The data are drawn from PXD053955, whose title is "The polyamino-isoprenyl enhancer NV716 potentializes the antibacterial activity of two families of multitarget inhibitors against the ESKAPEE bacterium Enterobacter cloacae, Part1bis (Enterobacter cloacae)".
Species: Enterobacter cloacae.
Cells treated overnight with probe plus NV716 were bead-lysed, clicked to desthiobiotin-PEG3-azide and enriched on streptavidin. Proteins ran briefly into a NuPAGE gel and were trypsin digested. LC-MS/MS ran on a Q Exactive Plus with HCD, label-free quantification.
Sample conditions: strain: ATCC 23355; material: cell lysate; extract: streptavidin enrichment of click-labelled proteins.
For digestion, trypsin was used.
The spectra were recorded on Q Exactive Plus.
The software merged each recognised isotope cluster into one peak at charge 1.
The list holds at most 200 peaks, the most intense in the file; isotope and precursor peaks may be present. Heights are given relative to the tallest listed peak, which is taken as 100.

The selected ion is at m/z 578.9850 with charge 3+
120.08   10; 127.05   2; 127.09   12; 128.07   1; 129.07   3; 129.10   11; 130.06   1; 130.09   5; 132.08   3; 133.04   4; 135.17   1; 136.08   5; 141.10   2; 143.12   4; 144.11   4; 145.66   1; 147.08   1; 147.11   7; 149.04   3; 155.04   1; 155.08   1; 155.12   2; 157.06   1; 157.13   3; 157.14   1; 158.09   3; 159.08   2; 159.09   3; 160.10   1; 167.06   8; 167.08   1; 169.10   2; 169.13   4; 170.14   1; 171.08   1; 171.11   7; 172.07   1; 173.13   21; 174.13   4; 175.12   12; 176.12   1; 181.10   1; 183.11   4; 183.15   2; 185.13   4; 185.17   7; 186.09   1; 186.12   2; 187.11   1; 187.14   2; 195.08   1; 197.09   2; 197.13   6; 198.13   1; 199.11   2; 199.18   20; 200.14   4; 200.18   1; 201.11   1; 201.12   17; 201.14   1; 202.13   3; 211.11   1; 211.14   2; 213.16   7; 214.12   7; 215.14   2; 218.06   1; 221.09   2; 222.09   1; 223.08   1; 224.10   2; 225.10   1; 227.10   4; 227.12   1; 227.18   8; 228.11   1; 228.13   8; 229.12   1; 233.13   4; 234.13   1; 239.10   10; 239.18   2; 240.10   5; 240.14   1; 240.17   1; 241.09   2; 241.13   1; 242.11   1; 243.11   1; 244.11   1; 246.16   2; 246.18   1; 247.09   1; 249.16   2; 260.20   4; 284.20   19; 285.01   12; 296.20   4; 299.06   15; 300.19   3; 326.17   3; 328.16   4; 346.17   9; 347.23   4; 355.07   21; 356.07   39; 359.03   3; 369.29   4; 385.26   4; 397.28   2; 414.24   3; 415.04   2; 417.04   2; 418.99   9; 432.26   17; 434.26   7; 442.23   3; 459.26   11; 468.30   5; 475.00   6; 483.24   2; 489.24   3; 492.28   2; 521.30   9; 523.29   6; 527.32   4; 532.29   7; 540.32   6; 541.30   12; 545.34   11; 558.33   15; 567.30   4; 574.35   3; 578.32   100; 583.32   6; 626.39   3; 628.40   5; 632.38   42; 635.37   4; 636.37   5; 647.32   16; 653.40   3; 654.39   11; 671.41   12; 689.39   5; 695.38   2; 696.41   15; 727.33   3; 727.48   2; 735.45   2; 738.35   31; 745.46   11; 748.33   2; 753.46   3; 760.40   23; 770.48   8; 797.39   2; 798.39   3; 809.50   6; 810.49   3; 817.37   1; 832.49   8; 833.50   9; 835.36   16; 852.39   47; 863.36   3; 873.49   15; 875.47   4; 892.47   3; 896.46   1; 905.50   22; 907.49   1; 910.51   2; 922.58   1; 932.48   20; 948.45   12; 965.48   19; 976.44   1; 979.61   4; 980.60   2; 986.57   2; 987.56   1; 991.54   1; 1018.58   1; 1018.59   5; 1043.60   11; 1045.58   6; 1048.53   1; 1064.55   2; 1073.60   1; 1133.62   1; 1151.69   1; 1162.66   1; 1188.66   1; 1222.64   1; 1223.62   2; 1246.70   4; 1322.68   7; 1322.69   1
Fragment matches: 129.10: y1-H2O | 130.09: y1-NH3 | 133.04: immonium C(cam) | 147.08: a2 | 147.11: y1 | 157.06: b2-H2O | 260.20: y2 | 328.16: b3-H2O | 346.17: b3 | 347.23: y3 | 434.26: y4 | 442.23: b4-NH3 | 459.26: b4 | 483.24: y9++ | 521.30: y5 | 540.32: b5-H2O | 541.30: b5-NH3 | 558.33: b5 | 653.40: b6-H2O | 654.39: b6-NH3 | 671.41: b6 | 738.35: y7 | 753.46: b7-NH3 | 770.48: b7 | 835.36: y8-NH3 | 852.39: y8 | 948.45: y9-NH3 | 965.48: y9 | 979.61: b9-H2O | 1064.55: y10
Candidate sequences:
1. SSK(carb)LVLVLNC(cam)GSSSLK (probable)
Modified residues: carbamylation on K3 and carbamidomethylation on C10
Cleavages seen: 12 of 15
Protein: Acetate kinase (ackA, A0ABD0BSG2)
Position in protein: 2-17
Precursor neutral mass: 1733.933 Da